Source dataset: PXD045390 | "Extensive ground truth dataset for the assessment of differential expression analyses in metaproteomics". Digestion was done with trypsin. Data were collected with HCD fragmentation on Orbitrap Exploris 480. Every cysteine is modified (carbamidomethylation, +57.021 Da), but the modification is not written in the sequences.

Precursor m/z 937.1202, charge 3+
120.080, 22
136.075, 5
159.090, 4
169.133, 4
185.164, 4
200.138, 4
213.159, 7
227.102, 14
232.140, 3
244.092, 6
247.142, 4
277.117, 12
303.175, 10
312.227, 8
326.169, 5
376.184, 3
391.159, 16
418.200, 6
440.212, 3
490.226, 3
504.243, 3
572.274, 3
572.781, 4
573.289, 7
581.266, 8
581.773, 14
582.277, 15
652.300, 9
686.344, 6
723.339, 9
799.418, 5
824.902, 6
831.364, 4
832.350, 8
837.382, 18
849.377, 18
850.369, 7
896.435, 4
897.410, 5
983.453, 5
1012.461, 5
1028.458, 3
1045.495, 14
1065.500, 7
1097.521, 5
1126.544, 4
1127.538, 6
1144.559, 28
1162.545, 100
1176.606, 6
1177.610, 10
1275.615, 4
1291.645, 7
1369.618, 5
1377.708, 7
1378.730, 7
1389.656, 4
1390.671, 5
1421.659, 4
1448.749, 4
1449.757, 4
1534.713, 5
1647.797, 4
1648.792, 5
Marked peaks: {"232.140": "y(2) +GR", "303.175": "y(3) +A", "418.200": "y(4) +D", "581.266": "y(5) +Y", "652.300": "y(6) +A", "723.339": "y(7) +A", "837.382": "y(8) +N", "1065.500": "y(10) +EV", "1162.545": "y(11) +P", "581.773": "y(11)++", "1275.615": "y(12) +L", "1389.656": "y(13) +N", "572.274": "b(5)", "849.377": "b(7) +YN", "1045.495": "b(9) +PV", "1144.559": "b(10) +V", "1291.645": "b(11) +F", "1534.713": "b(13) +EN", "1647.797": "b(14) +L", "572.781": "y(11)-H2O++", "686.344": "y(13)-H2O++", "1648.792": "y(15)-NH3", "831.364": "b(7)-H2O", "832.350": "b(7)-NH3", "1028.458": "b(9)-NH3", "1126.544": "b(10)-H2O", "1127.538": "b(10)-NH3", "227.102": "internal PE", "244.092": "internal EN", "247.142": "internal VF", "277.117": "internal FE", "326.169": "internal PEV", "376.184": "internal VFE", "391.159": "internal FEN", "440.212": "internal PEVN", "490.226": "internal VFEN", "504.243": "internal FENL", "120.080": "immonium F", "136.075": "immonium Y", "582.277": "y(11)++ isotope", "1390.671": "y(13) isotope"}
Top candidate: TN[Deamidated]NLQYNPVVFENLPEVNAAYDAGR
Certainty: tentative
Lower-ranked matches: TNN[Deamidated]LQYNPVVFENLPEVNAAYDAGR (doubtful); TNNLQYN[Deamidated]PVVFENLPEVNAAYDAGR (doubtful)
The fragments leave the site open.
Neutral mass: 2808.339 Da